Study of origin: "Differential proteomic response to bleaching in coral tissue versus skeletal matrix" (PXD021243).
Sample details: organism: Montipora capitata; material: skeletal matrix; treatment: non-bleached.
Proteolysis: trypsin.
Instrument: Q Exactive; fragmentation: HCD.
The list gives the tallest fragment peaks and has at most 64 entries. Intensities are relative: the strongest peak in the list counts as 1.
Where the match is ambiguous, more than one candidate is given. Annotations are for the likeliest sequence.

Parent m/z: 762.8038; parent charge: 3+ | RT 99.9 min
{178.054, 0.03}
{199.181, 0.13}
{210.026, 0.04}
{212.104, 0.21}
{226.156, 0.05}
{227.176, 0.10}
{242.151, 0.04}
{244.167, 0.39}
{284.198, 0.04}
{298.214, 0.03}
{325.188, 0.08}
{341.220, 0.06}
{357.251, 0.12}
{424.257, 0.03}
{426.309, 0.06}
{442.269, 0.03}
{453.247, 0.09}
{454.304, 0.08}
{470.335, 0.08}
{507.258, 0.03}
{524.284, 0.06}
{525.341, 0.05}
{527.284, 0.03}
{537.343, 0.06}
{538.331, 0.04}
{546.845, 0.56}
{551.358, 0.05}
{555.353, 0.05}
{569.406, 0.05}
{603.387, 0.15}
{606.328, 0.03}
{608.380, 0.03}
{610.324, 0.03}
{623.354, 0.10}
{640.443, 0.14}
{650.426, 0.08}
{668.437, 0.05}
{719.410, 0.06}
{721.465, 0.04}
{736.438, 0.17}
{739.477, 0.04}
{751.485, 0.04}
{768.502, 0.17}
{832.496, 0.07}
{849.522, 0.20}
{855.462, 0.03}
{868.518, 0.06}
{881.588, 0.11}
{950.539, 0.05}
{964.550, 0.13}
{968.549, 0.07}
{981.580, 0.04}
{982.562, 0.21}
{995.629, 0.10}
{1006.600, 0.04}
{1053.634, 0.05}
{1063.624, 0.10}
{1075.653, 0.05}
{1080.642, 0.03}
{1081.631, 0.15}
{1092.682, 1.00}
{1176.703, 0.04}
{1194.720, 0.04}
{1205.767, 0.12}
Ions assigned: y2+ +PK (244.167), y3+ +L (357.251), y4+ +L (470.335), y5+ +V (569.406), y6+ +A (640.443), y7+ +Q (768.502), y8+ +I (881.588), y9+ +N (995.629), y10+ +P (1092.682), y10++ (546.845), y11+ +L (1205.767), y11++ (603.387), b2+ +LL (227.176), b3+ +A (298.214), b5+ +GV (454.304), b6+ +T (555.353), b7+ +I (668.437), b8+ +A (739.477), b9+ +Q[Deamidated] (868.518), b11+ +GG (982.562), b12+ +V (1081.631), b13+ +L (1194.720), y2-H2O+ (226.156), y10-NH3+ (1075.653), y10-NH3++ (538.331), b6-H2O+ (537.343), b7-H2O+ (650.426), b8-H2O+ (721.465), b11-H2O+ (964.550), b12-H2O+ (1063.624), b13-H2O+ (1176.703), a2+ (199.181), a5+ (426.309), a12+ (1053.634), int PN (212.104), int IQ (242.151), int AVL (284.198), int LPN (325.188), int LAGV (341.220), int VLPN (424.257), int PNIQ (453.247), int PNIQA (524.284), int PNIQAV (623.354)
Assignment: LLAGVTIAQ[Deamidated]GGVLPNIQAVLLPK (98%)
Mods: deamidation on Q9
Monoisotopic mass: 2285.3723 Da
Precursor error: +7.6 ppm
Bonds covered: 18 of 22